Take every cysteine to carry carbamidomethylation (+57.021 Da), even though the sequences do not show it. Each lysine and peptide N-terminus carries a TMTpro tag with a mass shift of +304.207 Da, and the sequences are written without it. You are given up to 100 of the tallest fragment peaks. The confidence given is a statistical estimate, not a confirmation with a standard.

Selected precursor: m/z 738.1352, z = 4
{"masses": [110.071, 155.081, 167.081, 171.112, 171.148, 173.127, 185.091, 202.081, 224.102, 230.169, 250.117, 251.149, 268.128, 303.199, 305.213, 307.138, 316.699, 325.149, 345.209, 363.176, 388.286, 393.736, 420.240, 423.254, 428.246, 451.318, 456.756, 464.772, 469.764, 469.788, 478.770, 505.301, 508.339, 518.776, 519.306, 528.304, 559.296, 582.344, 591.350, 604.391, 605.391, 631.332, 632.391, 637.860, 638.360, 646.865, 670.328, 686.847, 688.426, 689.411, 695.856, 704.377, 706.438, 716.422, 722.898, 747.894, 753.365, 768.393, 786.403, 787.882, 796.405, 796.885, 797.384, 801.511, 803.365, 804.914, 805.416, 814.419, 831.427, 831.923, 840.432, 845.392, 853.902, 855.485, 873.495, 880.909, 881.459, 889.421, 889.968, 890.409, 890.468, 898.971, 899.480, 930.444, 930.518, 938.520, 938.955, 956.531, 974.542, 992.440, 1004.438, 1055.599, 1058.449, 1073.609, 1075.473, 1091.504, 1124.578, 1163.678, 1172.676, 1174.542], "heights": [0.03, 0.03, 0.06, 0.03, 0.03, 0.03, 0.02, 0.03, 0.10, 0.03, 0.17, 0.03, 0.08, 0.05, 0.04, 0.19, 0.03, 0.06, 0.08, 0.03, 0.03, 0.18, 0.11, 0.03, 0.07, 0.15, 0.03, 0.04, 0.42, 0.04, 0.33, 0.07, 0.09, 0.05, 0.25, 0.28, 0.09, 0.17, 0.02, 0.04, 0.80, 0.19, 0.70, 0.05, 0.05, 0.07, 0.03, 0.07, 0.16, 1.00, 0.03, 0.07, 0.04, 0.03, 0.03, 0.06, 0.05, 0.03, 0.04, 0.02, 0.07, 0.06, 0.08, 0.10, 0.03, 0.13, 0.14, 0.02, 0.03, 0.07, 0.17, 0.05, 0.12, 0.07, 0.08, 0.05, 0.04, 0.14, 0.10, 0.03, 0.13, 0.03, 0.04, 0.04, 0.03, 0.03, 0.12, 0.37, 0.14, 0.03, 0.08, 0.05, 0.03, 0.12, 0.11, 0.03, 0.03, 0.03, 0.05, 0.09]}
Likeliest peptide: DVLGPSTVVANSDEPQHLT[+79.9663]PGK, 99%
PTMs: phosphorylation on T19
Elemental formula: C113[13C]14H208N29[15N]4O44P
Theoretical neutral mass: 2948.5142 Da
Precursor error: -0.8 ppm
Matched intensity: 67%
Bond coverage: 19 of 21
Precursor neutral mass: 2948.512 Da
Order not fixed by the main ion series: P5-S6, P15-Q16
What each peak is: b4 = 689.411, y3 = 605.391, b3 = 632.391, b7-H2O = 956.531, b2 = 519.306, y8^2+ = 631.332, y8-H3PO4^2+ = 582.344, y13-H3PO4^2+ = 840.432, y4-H3PO4 = 688.426, y1 = 451.318, y12-H3PO4^2+ isotope = 805.416, b7 = 974.542, y13^2+ = 889.421, y14-H3PO4^2+ isotope = 890.468, y12-H3PO4^2+ = 804.914, y12^2+ = 853.902, b8 = 1073.609, y14^2+ = 938.955, b1 = 420.240, y5-H3PO4 = 801.511, y14-H3PO4^2+ = 889.968, y2 = 508.339, b6 = 873.495, y11^2+ isotope = 797.384, y9-H3PO4^2+ = 646.865, y10-H3PO4^2+ = 704.377, y9-H2O^2+ = 686.847, b6-H2O = 855.485, y11^2+ = 796.885, internal-PS-H2O = 167.081, y11-H3PO4^2+ = 747.894, y10^2+ = 753.365, y6^2+ = 518.776, y13-NH3^2+ = 880.909, y3^2+ = 303.199, y12-NH3^2+ = 845.392, b9 = 1172.676, b8-H2O = 1055.599, a3 = 604.391, whole tag = 305.213, y14-NH3^2+ = 930.444, y6-H3PO4^2+ = 469.788, y5 = 899.480, y4 = 786.403, y4-H2O = 768.393, internal-GP = 155.081, imm. H = 110.071, y9^2+ = 695.856, internal-NS = 202.081, internal-LG = 171.112, internal-PQH = 363.176, internal-HL = 251.149, y8-H3PO4 = 1163.678, internal-PS = 185.091, y11-H2O^2+ = 787.882

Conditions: Cleavage enzyme: trypsin. Fragmentation technique: HCD.